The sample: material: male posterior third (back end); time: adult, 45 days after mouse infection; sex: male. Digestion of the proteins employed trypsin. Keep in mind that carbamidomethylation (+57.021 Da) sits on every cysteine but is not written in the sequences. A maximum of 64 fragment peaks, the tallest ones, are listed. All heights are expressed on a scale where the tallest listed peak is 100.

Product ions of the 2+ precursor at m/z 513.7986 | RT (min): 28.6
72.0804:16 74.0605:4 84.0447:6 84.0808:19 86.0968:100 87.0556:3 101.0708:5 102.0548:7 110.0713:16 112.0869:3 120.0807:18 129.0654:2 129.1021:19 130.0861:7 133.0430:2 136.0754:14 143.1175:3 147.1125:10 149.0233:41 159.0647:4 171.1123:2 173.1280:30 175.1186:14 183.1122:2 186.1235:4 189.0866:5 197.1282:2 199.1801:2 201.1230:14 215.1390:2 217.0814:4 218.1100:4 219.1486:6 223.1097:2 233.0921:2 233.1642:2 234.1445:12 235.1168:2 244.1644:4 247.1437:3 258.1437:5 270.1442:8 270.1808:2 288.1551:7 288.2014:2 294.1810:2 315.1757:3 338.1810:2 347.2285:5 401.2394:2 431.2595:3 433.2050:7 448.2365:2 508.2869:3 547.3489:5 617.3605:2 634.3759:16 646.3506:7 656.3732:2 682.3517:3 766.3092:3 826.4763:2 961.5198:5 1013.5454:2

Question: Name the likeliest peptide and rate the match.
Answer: TVGIVANQPK
How sure: almost certain
Runners-up: none found

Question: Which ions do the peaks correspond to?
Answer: {"72.08": "immonium V", "74.06": "a1", "84.04": "immonium Q-NH3", "84.08": "immonium K-NH3", "86.10": "immonium L/I", "87.06": "immonium N", "101.07": "immonium Q", "129.10": "y1-H2O", "130.09": "y1-NH3", "147.11": "y1", "173.13": "a2", "183.11": "b2-H2O", "201.12": "b2", "244.16": "y2", "258.14": "b3", "270.18": "internal-VGI", "656.37": "y6", "826.48": "y8"}

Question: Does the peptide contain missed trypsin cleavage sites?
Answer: No, none.

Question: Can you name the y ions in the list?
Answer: y1, y2, y6 and y8.